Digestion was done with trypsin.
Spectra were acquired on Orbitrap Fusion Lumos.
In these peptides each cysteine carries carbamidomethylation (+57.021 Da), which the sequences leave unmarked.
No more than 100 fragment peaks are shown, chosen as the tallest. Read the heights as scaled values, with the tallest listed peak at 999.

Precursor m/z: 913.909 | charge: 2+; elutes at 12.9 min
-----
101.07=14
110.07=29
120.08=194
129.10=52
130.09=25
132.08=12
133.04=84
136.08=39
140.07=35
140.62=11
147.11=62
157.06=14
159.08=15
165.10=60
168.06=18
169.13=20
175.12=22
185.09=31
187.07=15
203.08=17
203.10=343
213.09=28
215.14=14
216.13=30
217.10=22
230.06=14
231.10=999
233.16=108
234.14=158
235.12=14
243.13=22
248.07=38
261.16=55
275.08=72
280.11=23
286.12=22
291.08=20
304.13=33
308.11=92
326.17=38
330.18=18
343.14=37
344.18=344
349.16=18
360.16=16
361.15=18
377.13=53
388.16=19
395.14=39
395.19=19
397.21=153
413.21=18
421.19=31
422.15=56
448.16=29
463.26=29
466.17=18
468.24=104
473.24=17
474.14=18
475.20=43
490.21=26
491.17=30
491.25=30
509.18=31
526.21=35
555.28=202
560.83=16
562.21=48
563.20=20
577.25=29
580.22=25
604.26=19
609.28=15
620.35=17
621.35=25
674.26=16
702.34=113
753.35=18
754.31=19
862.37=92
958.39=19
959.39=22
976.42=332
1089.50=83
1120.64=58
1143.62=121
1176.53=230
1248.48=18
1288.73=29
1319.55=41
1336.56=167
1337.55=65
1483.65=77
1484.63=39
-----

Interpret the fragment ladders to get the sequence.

In neutral form, the 2+ precursor at m/z 913.909 has a mass of 1825.803 Da.

y ions read from the C-terminal end; the starting point is water plus a proton (19.018):
y1 147.11: +128.09 = K
y2 234.14: +87.03 = S
y3 397.21: +163.07 = Y
y4 468.24: +71.03 = A
y5 555.28: +87.04 = S
y6 702.34: +147.06 = F
y7 862.37: +160.03 = C(+57.02)
y8 976.42: +114.05 = N
y9 1089.50: +113.08 = L/I
y10 1176.53: +87.03 = S
y11 1336.56: +160.03 = C(+57.02)
Final y -> MH+: 490.25 = a stretch of undetermined residues

b series | from N-terminus | start H+ (1.007):
b2 231.10: +230.09 = a gap, perhaps E + T, or M + V
b3 344.18: +113.08 = L/I
b4 491.25: +147.07 = F

From these steps alone: <gap 230.09>LFCSLNCFSAYSK. Leu and Ile weigh the same, so both are written L.

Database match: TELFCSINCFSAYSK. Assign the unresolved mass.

230.09 = TE (calculated 230.090)
Total: 1825.802 Da calculated, 1825.803 Da from the precursor.

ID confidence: 99%
Fragment annotation:
m/z 120.08: immonium F
m/z 129.10: y1-H2O
m/z 130.09: y1-NH3
m/z 133.04: immonium C(cam)
m/z 136.08: immonium Y
m/z 147.11: y1
m/z 159.08: internal SA
m/z 203.10: a2
m/z 213.09: b2-H2O
m/z 215.14: internal EL-CO
m/z 216.13: y2-H2O
m/z 230.06: internal CS-H2O
m/z 231.10: b2
m/z 233.16: internal LF-CO
m/z 234.14: y2
m/z 243.13: internal EL
m/z 248.07: internal CS
m/z 261.16: internal LF
m/z 275.08: internal NC
m/z 280.11: internal FC-CO
m/z 308.11: internal FC
m/z 326.17: b3-H2O
m/z 344.18: b3
m/z 377.13: internal FCS-H2O
m/z 388.16: internal INC
m/z 395.14: internal FCS
m/z 397.21: y3
m/z 421.19: internal LFC
m/z 422.15: internal NCF
m/z 463.26: a4
m/z 466.17: internal CFSA
m/z 468.24: y4
m/z 473.24: b4-H2O
m/z 475.20: internal CSIN
m/z 491.25: b4
m/z 509.18: internal NCFS
m/z 555.28: y5
m/z 702.34: y6
m/z 862.37: y7
m/z 959.39: y8-NH3
m/z 976.42: y8
m/z 1089.50: y9
m/z 1176.53: y10
m/z 1319.55: y11-NH3
m/z 1336.56: y11